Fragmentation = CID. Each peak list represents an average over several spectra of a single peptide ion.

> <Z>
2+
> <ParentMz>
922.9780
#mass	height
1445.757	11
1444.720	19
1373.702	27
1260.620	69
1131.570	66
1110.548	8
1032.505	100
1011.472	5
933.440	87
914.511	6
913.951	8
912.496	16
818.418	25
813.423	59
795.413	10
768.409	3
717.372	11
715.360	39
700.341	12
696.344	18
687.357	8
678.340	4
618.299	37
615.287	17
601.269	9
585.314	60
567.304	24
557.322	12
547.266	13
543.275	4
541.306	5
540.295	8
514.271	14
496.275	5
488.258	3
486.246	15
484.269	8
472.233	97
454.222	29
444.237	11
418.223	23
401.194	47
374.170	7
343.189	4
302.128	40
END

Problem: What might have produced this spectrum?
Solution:
1. TAEVAIEVVDTVAEAAEK, secure

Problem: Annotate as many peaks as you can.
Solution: 1032.505 (y10), 472.233 (b5), 933.440 (y9), 1260.620 (y12), 1131.570 (y11), 585.314 (b6), 813.423 (b8), 401.194 (b4), 302.128 (b3), 618.299 (y6), 454.222 (b5-H2O), 1373.702 (y13), 818.418 (y8), 567.304 (b6-H2O), 418.223 (y4), 1444.720 (y14), 696.344 (b7-H2O), 912.496 (b9), 547.266 (y5), 557.322 (a6), 700.341 (y7-NH3), 444.237 (a5), 717.372 (y7), 795.413 (b8-H2O), 601.269 (y6-NH3), 687.357 (y13^2+), 1110.548 (b11-H2O), 913.951 (p-H2O^2+), 678.340 (y13-H2O^2+)